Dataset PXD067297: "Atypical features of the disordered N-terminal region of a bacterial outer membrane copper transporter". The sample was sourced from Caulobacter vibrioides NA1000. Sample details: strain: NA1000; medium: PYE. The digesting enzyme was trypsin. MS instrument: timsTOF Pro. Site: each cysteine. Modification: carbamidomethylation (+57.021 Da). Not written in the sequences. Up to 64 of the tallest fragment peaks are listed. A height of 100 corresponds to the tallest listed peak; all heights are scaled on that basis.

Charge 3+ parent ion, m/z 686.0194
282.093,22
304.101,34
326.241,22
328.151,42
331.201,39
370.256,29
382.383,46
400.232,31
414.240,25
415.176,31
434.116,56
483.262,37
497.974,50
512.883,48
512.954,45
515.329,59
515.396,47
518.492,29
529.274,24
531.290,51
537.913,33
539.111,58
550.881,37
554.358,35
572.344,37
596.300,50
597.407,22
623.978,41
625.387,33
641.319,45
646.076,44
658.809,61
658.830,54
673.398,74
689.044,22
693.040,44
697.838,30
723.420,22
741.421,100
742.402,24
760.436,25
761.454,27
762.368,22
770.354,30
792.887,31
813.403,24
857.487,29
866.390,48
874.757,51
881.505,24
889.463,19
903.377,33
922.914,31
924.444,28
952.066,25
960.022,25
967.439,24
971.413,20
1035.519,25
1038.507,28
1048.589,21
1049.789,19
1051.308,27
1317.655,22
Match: VLLIDADPQGNCSTGLGIGR
Reliability: highly likely, 90%
Other contenders: -
Modified residues: only the fixed ones
Molecular formula: C86H146N26O30S
Precursor mass error: -2.7 ppm
Backbone bonds with an ion: 8 of 19
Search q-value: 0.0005
What each peak is:
326.241: b3
515.329: y5
554.358: b5
572.344: y6
625.387: b6
658.830: y13++
673.398: y7
760.436: y8